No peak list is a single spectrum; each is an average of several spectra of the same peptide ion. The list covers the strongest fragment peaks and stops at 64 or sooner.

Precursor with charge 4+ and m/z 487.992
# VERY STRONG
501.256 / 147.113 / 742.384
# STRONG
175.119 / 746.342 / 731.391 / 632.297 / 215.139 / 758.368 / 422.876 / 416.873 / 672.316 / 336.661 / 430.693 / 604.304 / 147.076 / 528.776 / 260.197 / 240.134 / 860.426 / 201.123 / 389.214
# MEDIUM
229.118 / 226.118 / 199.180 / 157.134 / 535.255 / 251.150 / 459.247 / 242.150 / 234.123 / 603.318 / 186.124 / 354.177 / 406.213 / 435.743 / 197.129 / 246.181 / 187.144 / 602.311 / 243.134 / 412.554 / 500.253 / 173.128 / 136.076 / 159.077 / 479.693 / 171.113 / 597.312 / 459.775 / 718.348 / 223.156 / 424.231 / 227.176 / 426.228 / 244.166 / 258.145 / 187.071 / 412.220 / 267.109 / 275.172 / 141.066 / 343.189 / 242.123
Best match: RWTGMNFGEKPQQGGKQ
Reliability: 99%
Mods: none; Formula: C84H129N27O25S; Organism: Escherichia coli
Fragment ions: b4 501.256, y7 742.384, b6 746.342, b5 632.297, a5 604.304, y1 147.076, y10++ 528.776, y4 389.214, int PQQ 354.177, y8++ 435.743, y11++ 602.311, a6 718.348, b3-H2O 426.228, y2-NH3 258.145, int GEKP 412.220, y2 275.172, b2 343.189

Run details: The sample was taken from Escherichia coli. For these spectra the fragmentation method was HCD.